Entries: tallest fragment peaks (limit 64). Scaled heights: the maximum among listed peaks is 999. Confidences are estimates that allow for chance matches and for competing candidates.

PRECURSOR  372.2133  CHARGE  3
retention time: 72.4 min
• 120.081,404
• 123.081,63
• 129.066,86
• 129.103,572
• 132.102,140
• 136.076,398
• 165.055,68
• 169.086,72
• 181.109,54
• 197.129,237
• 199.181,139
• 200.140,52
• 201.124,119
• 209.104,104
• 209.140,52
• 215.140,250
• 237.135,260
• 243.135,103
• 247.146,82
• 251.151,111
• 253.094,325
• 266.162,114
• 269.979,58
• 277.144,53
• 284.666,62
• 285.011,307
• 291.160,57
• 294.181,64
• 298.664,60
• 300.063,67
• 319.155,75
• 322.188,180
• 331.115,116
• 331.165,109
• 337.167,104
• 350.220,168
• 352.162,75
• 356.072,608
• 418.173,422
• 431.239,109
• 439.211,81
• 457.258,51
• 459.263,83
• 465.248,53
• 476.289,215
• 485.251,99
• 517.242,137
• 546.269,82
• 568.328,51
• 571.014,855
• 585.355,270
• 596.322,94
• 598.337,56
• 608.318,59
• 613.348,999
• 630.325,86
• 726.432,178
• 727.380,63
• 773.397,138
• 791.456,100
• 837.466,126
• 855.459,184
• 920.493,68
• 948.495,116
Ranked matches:
1. KYLAHLEQL (0.90)
2. KHIFSLEQL (0.05)
Mods: none
Theoretical neutral mass: 1113.6182 Da
Precursor error: -0.2 ppm
Share of listed intensity explained: 27%
Bond coverage: 4 of 8
Measured neutral mass: 1113.618 Da
Assigned peaks, taking the likeliest candidate:
ion	m/z
y1	132.102
imm Y	136.076
y2-NH3	243.135
b5-NH3^2+	298.664
internal LAH	322.188
b4-NH3	459.263
b4	476.289
internal YLAH	485.251
a5	585.355
b5-NH3	596.322
b5	613.348
b6	726.432
b7-H2O	837.466

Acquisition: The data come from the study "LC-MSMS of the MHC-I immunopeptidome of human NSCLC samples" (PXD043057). Organism(s): Homo sapiens. No protease digestion was performed before the peptides were measured. For these measurements the instrument was orbitrap.